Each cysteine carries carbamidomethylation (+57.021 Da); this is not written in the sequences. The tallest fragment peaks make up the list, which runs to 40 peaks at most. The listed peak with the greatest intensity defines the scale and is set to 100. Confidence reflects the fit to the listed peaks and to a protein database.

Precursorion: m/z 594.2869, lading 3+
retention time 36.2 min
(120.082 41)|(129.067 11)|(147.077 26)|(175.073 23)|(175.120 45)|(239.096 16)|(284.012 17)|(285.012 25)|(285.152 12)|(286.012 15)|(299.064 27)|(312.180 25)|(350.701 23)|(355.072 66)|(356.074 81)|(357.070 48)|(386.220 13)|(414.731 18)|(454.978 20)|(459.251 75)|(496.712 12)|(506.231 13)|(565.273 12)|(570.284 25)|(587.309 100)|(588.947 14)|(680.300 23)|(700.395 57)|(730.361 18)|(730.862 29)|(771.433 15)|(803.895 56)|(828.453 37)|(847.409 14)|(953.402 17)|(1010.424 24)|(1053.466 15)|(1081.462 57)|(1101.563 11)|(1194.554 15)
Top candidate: SSFSRN(+0.98)GSEGALQFHR, probability 0.99
Modifications: deamidation on N6 | Calculated monoisotopic mass: 1779.8289 Da | Bonds covered: 12 of 15 | Measured neutral mass: 1779.839 Da | Stretches of unproven order: S4-R5, G7-E9
Fragment matches:
(120.082 41) <Imm-F>|(129.067 11) <GA internal>|(147.077 26) <a2>|(175.073 23) <b2>|(175.120 45) <y1>|(239.096 16) <?>|(284.012 17) <?>|(285.012 25) <?>|(285.152 12) <?>|(286.012 15) <?>|(299.064 27) <?>|(312.180 25) <y2>|(350.701 23) <y5++>|(355.072 66) <?>|(356.074 81) <?>|(357.070 48) <?>|(386.220 13) <y6++>|(414.731 18) <y7++>|(454.978 20) <?>|(459.251 75) <y3>|(496.712 12) <b10-H2O++>|(506.231 13) <?>|(565.273 12) <b5>|(570.284 25) <y4-NH3>|(587.309 100) <y4>|(588.947 14) <?>|(680.300 23) <b6>|(700.395 57) <y5>|(730.361 18) <y13++>|(730.862 29) <y13++ isotope>|(771.433 15) <y6>|(803.895 56) <y14++>|(828.453 37) <y7>|(847.409 14) <y15++>|(953.402 17) <b9>|(1010.424 24) <b10>|(1053.466 15) <a11>|(1081.462 57) <b11>|(1101.563 11) <?>|(1194.554 15) <b12>

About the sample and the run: The sample analysed here came from Homo sapiens. Spectra were acquired by HCD fragmentation.